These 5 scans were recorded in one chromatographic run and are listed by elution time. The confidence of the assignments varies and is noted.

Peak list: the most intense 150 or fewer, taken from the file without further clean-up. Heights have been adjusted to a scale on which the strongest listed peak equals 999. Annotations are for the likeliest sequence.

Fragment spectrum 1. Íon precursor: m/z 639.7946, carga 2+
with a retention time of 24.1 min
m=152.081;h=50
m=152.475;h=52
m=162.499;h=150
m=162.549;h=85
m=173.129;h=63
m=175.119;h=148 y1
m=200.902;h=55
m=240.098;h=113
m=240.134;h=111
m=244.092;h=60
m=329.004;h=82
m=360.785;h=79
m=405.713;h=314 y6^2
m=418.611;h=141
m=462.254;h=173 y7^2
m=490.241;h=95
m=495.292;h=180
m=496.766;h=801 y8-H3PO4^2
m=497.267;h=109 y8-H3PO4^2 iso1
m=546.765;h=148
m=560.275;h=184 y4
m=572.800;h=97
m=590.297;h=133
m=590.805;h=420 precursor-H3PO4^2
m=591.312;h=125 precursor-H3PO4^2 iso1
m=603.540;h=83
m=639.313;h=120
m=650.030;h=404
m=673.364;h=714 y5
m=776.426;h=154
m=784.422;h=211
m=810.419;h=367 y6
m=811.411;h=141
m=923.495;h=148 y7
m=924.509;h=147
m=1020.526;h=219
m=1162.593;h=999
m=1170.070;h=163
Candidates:
- TSS[Phospho]LHLQQER, 70%
- T[Phospho]SSLHLQQER, 20%
- TS[Phospho]SLHLQQER, 5%
The site of the modification is ambiguous.
Measured neutral mass: 1277.575 Da

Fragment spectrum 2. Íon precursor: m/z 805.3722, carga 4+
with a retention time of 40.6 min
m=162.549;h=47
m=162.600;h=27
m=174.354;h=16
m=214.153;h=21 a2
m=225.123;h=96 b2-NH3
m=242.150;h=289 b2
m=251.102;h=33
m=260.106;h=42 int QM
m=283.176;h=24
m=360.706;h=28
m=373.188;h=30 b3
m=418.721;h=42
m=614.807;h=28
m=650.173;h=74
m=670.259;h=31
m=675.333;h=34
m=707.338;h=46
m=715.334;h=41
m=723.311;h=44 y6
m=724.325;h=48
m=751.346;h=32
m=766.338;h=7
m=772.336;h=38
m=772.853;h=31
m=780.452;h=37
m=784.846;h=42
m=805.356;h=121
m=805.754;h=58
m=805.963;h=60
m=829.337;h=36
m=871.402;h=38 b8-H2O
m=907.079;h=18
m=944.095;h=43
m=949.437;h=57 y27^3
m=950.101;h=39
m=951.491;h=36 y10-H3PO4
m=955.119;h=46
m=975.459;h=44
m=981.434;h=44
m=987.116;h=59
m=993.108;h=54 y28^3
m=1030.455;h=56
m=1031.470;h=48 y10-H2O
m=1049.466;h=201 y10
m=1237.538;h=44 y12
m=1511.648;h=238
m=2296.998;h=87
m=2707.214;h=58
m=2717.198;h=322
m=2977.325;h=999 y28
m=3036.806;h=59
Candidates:
- LQMQSTEAIEEKQPSSGHSTPAGTPQSS[Phospho]PK, 45%
- LQMQSTEAIEEKQPSSGHSTPAGTPQS[Phospho]SPK, 10%
The site of the modification is ambiguous.
Measured neutral mass: 3217.460 Da

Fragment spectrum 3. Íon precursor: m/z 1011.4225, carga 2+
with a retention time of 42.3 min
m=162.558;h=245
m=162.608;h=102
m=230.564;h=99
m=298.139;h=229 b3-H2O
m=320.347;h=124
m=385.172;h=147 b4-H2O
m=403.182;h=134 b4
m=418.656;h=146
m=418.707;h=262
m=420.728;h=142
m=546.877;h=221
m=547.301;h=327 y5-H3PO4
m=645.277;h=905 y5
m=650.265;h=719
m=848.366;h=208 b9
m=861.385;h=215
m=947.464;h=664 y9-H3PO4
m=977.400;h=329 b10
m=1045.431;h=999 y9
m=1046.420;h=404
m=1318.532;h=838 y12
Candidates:
- DSLSDSVSGEPSTDPHS[Phospho]PK, 90%
Precursor error: +2.1 ppm
Matched intensity: 64%
Measured neutral mass: 2020.830 Da

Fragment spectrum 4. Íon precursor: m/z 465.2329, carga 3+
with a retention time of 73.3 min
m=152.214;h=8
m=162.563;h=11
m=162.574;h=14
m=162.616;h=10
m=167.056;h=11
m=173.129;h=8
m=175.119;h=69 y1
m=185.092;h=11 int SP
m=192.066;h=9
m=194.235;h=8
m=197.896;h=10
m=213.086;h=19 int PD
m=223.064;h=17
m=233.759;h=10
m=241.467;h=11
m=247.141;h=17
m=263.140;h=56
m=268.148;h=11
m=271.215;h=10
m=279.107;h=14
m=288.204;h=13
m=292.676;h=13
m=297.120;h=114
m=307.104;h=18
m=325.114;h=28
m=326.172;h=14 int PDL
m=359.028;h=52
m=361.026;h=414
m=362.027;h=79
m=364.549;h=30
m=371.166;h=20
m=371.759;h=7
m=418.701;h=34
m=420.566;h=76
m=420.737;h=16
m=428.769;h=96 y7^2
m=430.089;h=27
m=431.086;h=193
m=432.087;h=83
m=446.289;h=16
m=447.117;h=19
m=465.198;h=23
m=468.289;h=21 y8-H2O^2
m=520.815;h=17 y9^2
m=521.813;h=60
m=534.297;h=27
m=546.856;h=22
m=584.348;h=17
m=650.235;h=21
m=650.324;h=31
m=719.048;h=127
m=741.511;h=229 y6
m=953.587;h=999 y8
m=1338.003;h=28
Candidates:
- EGS[Phospho]SPDLLALRR, 80%
- EGSS[Phospho]PDLLALRR, 10%
The site of the modification is ambiguous.
Measured neutral mass: 1392.677 Da

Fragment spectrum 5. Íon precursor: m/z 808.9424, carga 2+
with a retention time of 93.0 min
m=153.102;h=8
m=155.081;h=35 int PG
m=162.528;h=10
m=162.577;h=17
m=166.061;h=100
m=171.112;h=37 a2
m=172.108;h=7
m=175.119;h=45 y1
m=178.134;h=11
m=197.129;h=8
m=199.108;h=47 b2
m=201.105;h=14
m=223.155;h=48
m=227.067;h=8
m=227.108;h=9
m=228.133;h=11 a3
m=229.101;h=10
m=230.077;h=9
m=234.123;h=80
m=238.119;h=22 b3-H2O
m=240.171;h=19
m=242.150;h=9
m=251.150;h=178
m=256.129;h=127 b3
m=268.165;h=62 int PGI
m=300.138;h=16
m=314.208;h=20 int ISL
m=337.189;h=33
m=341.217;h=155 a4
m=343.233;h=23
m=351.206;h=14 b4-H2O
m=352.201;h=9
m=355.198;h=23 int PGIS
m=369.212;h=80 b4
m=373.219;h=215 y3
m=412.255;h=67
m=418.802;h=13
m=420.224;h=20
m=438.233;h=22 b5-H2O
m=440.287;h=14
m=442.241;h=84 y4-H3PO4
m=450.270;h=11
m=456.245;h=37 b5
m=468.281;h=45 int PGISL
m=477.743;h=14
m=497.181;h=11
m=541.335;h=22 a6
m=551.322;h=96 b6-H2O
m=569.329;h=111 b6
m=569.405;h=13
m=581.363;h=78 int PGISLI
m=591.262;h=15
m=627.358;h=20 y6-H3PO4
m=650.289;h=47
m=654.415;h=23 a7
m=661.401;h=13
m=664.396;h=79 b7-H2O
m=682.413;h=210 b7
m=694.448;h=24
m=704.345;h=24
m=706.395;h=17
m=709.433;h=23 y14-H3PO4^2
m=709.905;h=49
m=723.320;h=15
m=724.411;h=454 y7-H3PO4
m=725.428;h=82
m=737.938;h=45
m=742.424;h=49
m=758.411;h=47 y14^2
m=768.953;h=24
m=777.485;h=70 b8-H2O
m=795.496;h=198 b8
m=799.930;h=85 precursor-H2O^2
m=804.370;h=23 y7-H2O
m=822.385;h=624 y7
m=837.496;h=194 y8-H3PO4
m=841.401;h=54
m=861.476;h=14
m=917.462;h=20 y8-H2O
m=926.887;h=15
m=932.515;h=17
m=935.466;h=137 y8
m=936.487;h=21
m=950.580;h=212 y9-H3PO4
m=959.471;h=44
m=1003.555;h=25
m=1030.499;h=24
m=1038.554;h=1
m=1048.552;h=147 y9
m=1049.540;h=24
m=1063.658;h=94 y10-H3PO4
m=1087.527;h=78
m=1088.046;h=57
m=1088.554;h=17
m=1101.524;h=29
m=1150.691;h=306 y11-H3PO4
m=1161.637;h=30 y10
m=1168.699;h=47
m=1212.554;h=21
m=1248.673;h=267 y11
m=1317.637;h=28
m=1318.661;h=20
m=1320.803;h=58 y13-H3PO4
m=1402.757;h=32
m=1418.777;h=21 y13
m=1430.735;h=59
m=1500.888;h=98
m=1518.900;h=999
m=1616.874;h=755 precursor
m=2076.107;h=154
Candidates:
- TPGISLIIPGKS[Phospho]PTR, 99%
Precursor error: +0.2 ppm
Matched intensity: 64%
Measured neutral mass: 1615.870 Da

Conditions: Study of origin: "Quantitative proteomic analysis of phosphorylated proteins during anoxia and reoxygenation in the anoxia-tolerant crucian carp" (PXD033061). Material from Carassius carassius was analysed. Peptides were generated by digestion with trypsin. Mass spectrometer: Q Exactive.